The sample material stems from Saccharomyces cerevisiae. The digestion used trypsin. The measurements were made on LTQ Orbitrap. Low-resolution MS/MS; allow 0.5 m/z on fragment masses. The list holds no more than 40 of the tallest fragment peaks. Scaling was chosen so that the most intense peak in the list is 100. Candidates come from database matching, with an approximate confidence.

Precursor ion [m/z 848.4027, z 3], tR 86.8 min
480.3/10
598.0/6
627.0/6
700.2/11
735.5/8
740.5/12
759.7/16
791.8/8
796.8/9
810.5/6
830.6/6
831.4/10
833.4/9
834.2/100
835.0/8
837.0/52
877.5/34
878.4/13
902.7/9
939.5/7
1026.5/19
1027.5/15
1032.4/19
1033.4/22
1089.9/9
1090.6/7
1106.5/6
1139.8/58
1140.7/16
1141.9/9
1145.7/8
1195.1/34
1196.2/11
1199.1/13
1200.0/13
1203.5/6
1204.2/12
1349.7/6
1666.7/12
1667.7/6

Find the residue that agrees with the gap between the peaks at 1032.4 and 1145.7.
The difference is 113.3, which corresponds to leucine or isoleucine (L/I), residue mass 113.1.

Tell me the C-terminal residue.
Lysine, written K.

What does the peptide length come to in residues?
22 amino acid residues.

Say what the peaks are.
- y9, 1032.4
- y10 +L, 1145.7
- y12 +GF, 1349.7
- y15 +PGY, 1666.7
- y15^2, 834.2
- y16^2 +H, 902.7
- y19^2 +DFI, 1089.9
- y20^2 +V, 1139.8
- y21^2 +Q, 1203.5
- b4, 480.3
- b6 +FI, 740.5
- b7 +H, 877.5
- b10^2 +PGY, 598.0
- b12^2 +GF, 700.2
- b20^3, 759.7
- b7 iso1, 878.4
- y15 iso1, 1667.7

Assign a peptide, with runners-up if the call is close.
#1 HQVDFIHPGYGFLSENSEFADK(+6): high, 99%

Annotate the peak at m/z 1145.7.
The annotation at m/z 1145.7 is y10, which stands for the last 10 residues (LSENSEFADK), charge 1+.

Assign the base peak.
The peak at m/z 834.2 belongs to y15^2, i.e. the last 15 residues (PGYGFLSENSEFADK), charge 2+.